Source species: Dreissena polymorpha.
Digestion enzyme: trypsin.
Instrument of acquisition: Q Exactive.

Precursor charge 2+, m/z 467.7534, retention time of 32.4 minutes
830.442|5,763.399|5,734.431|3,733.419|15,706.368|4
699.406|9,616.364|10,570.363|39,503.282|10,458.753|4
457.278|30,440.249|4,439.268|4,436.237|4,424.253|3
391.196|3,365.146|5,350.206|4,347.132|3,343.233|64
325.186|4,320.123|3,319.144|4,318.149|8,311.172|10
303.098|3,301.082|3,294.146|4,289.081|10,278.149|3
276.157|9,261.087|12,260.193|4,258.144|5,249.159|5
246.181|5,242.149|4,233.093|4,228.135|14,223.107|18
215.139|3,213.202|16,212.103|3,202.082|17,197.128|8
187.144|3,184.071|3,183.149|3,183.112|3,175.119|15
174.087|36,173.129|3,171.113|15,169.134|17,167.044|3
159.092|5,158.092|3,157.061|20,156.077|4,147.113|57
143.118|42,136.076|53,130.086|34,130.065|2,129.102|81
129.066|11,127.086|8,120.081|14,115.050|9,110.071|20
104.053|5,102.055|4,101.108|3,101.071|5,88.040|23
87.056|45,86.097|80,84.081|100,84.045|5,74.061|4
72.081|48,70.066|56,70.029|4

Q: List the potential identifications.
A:
* NSYINPVK (0.99)

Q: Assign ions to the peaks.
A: imm P at 70.066, imm V at 72.081, imm K-NH3 at 84.081, imm L/I at 86.097, a1 at 87.056, imm K at 101.108, y1-H2O at 129.102, y1-NH3 at 130.086, imm Y at 136.076, y1 at 147.113, internal PV-CO at 169.134, a2 at 174.087, b2-H2O at 184.071, internal PV at 197.128, b2 at 202.082, internal NP at 212.103, internal IN at 228.135, y2 at 246.181, internal NPV at 311.172, internal INP at 325.186, y3 at 343.233, b3-H2O at 347.132, b3 at 365.146, internal YIN at 391.196, internal INPV at 424.253, y4-H2O at 439.268, y4-NH3 at 440.249, y4 at 457.278, precursor-H2O++ at 458.753, y5 at 570.363, y6 at 733.419

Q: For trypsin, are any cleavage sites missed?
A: There are none.

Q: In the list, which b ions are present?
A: b2 and b3.

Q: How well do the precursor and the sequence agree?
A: Since the calculated m/z is 467.7533, the error works out to +0.3 ppm.